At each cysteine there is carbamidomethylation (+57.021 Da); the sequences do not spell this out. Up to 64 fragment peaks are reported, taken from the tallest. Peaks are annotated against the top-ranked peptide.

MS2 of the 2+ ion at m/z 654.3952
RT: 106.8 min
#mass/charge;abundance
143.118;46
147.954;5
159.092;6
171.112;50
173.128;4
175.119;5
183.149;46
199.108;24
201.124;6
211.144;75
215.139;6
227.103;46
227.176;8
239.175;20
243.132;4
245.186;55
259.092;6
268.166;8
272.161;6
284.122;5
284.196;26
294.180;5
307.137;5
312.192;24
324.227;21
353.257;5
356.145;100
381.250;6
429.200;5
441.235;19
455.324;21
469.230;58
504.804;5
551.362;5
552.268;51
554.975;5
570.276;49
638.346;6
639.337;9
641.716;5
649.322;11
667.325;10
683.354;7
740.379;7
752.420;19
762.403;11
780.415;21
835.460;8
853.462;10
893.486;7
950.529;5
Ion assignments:
mz,ion
143.118,a2
171.112,b2
227.176,y2-H2O
245.186,y2
284.196,b3
294.180,LTP-H2O internal
312.192,LTP internal
324.227,LLP internal
353.257,a4
356.145,PEE internal
381.250,b4
441.235,ELTP internal
455.324,y4
469.230,LPEE internal
570.276,PEELT internal
639.337,b6
752.420,b7
835.460,b8-H2O
853.462,b8
950.529,b9
Suggested sequence: GLLPEELTPLIL (99%)
Modifications: none | Calculated mass: 1306.7748 Da | Precursor error: +0.8 ppm | Bonds covered: 8 of 11 | Neutral mass: 1306.776 Da | Peptide ends: one end was not made by the enzyme | Stretches of unproven order: G1-L2

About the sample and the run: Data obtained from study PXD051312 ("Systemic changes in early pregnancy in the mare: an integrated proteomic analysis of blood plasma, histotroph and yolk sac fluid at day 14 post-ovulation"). Sample organism: Equus caballus. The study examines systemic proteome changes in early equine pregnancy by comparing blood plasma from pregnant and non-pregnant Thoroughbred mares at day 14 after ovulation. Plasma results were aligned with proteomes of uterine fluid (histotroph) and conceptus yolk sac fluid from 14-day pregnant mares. The peptides come from proteins digested with trypsin. Fragmentation was carried out by HCD.